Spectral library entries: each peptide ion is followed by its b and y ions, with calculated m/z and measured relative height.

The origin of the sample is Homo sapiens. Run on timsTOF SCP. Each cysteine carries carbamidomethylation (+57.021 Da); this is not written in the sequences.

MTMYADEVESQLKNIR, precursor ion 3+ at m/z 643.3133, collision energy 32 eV
-----
233.095/0.36 "b2"
288.203/0.31 "y2"
364.136/0.13 "b3"
402.246/0.52 "y3"
429.761/0.16 "y7 2+"
494.283/0.57 "y8 2+"
527.199/0.49 "b4"
530.341/0.51 "y4"
543.817/0.38 "y9 2+"
608.338/1.00 "y10 2+"
643.425/0.20 "y5"
665.852/0.32 "y11 2+"
701.370/0.55 "y12 2+"
771.484/0.20 "y6"
782.902/0.76 "y13 2+"
848.422/0.33 "y14 2+"
858.516/0.69 "y7"
898.946/0.35 "y15 2+"
987.558/0.31 "y8"
1086.627/0.05 "y9"
1215.669/0.16 "y10"
1401.733/0.27 "y12"
-----

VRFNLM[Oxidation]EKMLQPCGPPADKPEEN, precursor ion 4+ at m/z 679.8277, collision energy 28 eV
-----
403.245/0.37 "b3"
488.199/0.42 "y4"
498.735/1.00 "y9 2+"
517.288/0.29 "b4"
616.294/0.44 "y5"
630.372/0.27 "b5"
655.788/0.40 "y12 2+"
703.868/0.36 "b11 2+"
731.321/0.33 "y6"
802.358/0.63 "y7"
860.920/0.36 "b14 2+"
899.411/0.53 "y8"
996.463/0.42 "y9"
-----

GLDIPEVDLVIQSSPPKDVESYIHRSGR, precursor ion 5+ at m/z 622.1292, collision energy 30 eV
-----
286.140/0.38 "b3"
399.224/0.08 "b4"
488.260/0.41 "y8 2+"
552.781/0.67 "y9 2+"
602.315/0.69 "y10 2+"
612.332/0.48 "y5"
659.829/0.87 "y11 2+"
723.876/0.64 "y12 2+"
724.388/0.68 "b7"
725.417/1.00 "y6"
772.402/0.54 "y13 2+"
820.929/0.58 "y14 2+"
864.445/0.53 "y15 2+"
907.961/0.54 "y16 2+"
952.499/0.29 "b9"
952.504/0.44 "b18 2+"
1028.532/0.36 "y18 2+"
1051.567/0.58 "b10"
1104.554/0.17 "y9"
-----

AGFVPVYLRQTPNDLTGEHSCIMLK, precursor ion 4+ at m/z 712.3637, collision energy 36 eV
-----
260.197/0.35 "y2"
276.134/0.61 "b3"
375.203/0.50 "b4"
391.237/0.19 "y3"
444.725/0.10 "y7 2+"
472.255/0.53 "b5"
504.321/0.62 "y4"
571.324/1.00 "b6"
588.281/0.91 "y10 2+"
664.352/0.31 "y5"
665.369/0.87 "b12 2+"
722.391/0.34 "b13 2+"
751.384/0.19 "y6"
807.884/0.18 "y14 2+"
858.408/0.53 "y15 2+"
888.443/0.63 "y7"
1057.030/0.48 "y18 2+"
1074.507/0.18 "y9"
-----

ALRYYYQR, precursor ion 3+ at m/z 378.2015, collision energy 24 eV
-----
303.178/1.00 "y2"
341.230/0.57 "b3"
466.241/0.35 "y3"
474.738/0.51 "y6 2+"
504.293/0.35 "b4"
792.367/0.09 "y5"
-----

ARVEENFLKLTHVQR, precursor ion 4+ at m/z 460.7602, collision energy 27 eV
-----
270.156/0.48 "y4 2+"
303.178/0.62 "y2"
327.214/0.61 "b3"
377.222/1.00 "y6 2+"
402.246/0.18 "y3"
441.269/0.80 "y7 2+"
456.257/0.65 "b4"
497.811/0.66 "y8 2+"
539.305/0.20 "y4"
544.298/0.50 "b9 2+"
571.346/0.82 "y9 2+"
585.299/0.88 "b5"
640.353/0.62 "y5"
651.364/0.42 "b11 2+"
699.342/0.68 "b6"
719.894/0.65 "b12 2+"
753.437/0.28 "y6"
846.410/0.42 "b7"
881.532/0.27 "y7"
-----

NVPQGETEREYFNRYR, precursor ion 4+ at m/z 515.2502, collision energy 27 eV
-----
311.171/0.37 "b3"
338.182/0.58 "y2"
378.201/0.71 "y5 2+"
459.733/0.62 "y6 2+"
524.254/1.00 "y7 2+"
602.305/0.70 "y8 2+"
652.299/0.18 "b11 2+"
666.826/0.63 "y9 2+"
717.350/0.41 "y10 2+"
755.395/0.33 "y5"
810.382/0.43 "y12 2+"
874.411/0.37 "y13 2+"
-----

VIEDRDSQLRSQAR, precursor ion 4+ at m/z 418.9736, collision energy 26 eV
-----
231.127/0.27 "y4 2+"
246.156/0.42 "y2"
309.178/0.67 "y5 2+"
374.215/0.54 "y3"
429.749/0.58 "y7 2+"
457.229/0.60 "b4"
461.247/0.99 "y4"
473.265/0.53 "y8 2+"
528.770/0.38 "b9 2+"
530.778/1.00 "y9 2+"
613.330/0.37 "b5"
858.490/0.33 "y7"
-----

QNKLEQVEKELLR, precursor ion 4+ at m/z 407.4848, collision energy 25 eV
-----
288.203/0.39 "y2"
371.198/0.26 "b6 2+"
394.237/0.59 "y6 2+"
401.287/0.71 "y3"
443.771/0.32 "y7 2+"
530.330/1.00 "y4"
658.425/0.42 "y5"
787.467/0.37 "y6"
886.536/0.07 "y7"
-----

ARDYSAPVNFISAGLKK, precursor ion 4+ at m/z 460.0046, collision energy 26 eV
-----
275.208/0.79 "y2"
343.172/1.00 "b3"
432.271/0.71 "y8 2+"
445.313/0.91 "y4"
506.236/0.60 "b4"
587.353/0.52 "y11 2+"
593.268/0.68 "b5"
603.382/0.55 "y6"
664.305/0.26 "b6"
716.466/0.95 "y7"
860.426/0.33 "b8"
863.535/0.27 "y8"
974.469/0.13 "b9"
-----

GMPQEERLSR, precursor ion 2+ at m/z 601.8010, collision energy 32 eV
-----
262.151/0.57 "y2"
375.235/0.94 "y3"
531.336/0.20 "y4"
543.223/1.00 "b5"
660.379/0.61 "y5"
672.266/0.48 "b6"
789.421/1.00 "y6"
828.367/0.76 "b7"
1014.533/0.78 "y8"
1028.483/0.70 "b9"
-----

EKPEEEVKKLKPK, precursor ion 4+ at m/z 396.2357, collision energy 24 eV
-----
244.166/0.28 "y2"
372.261/0.98 "y3"
420.805/1.00 "y7 2+"
484.240/0.31 "b4"
485.326/0.70 "y8 2+"
485.345/0.62 "y4"
549.295/0.79 "b9 2+"
549.848/0.53 "y9 2+"
613.440/0.59 "y5"
614.369/0.70 "y10 2+"
662.895/0.96 "y11 2+"
741.535/0.54 "y6"
840.603/0.44 "y7"
-----

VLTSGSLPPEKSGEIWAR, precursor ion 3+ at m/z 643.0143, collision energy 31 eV
-----
213.160/0.20 "b2"
273.163/0.35 "y4 2+"
314.207/0.29 "b3"
432.235/0.07 "y3"
473.759/0.33 "y8 2+"
545.293/0.15 "b6"
545.319/0.09 "y4"
586.807/0.22 "y10 2+"
635.333/1.00 "y11 2+"
691.875/0.15 "y12 2+"
731.383/0.20 "y6"
763.902/0.20 "y14 2+"
807.418/0.21 "y15 2+"
818.416/0.03 "y7"
841.443/0.16 "b16 2+"
857.942/0.23 "y16 2+"
-----

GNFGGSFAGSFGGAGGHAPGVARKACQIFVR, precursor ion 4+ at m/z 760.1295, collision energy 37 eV
-----
319.140/0.60 "b3"
376.162/0.47 "b4"
421.256/0.48 "y3"
433.183/0.19 "b5"
520.215/0.36 "b6"
667.283/0.36 "b7"
674.388/0.54 "y11 2+"
738.321/0.29 "b8"
751.425/1.00 "y13 2+"
786.943/0.73 "y14 2+"
855.473/0.26 "y15 2+"
883.983/0.49 "y16 2+"
912.494/0.16 "y17 2+"
948.013/0.38 "y18 2+"
976.523/0.47 "y19 2+"
1005.034/0.33 "y20 2+"
1086.464/0.26 "b12"
1122.084/0.36 "y22 2+"
1150.595/0.24 "y23 2+"
1188.556/0.33 "b26 2+"
-----